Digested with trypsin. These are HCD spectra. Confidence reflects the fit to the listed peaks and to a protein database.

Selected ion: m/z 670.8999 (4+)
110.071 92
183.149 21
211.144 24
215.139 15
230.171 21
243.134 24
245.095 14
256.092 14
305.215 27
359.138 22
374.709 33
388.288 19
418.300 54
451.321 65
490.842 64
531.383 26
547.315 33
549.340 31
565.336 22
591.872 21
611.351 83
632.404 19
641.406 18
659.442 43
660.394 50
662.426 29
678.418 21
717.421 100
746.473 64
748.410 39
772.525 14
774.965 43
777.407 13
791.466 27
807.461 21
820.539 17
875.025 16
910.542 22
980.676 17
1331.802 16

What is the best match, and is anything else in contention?
(tmtpro)-ILQINK(tmtpro)DDVTALHC(cam)K(tmtpro)
Estimated confidence: 0.99
Next best: none close

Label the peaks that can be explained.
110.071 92 imm(H)
183.149 21 n/a
211.144 24 n/a
215.139 15 n/a
230.171 21 n/a
243.134 24 n/a
245.095 14 n/a
256.092 14 n/a
305.215 27 cleaved tag
359.138 22 n/a
374.709 33 y3 2+
388.288 19 n/a
418.300 54 b1
451.321 65 y1
490.842 64 n/a
531.383 26 b2
547.315 33 n/a
549.340 31 n/a
565.336 22 n/a
591.872 21 n/a
611.351 83 y2
632.404 19 n/a
641.406 18 n/a
659.442 43 b3
660.394 50 n/a
662.426 29 n/a
678.418 21 n/a
717.421 100 n/a
746.473 64 n/a
748.410 39 y3
772.525 14 b4
774.965 43 b8 2+
777.407 13 NK(tmtpro)DD internal
791.466 27 n/a
807.461 21 n/a
820.539 17 n/a
875.025 16 b10 2+
910.542 22 b11 2+
980.676 17 n/a
1331.802 16 n/a

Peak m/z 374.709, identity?
That peak, m/z 374.709, is y3 2+: the last 3 residues (HCK), charge 2+.

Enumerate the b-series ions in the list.
b1, b2, b3, b4, b8, b10 and b11.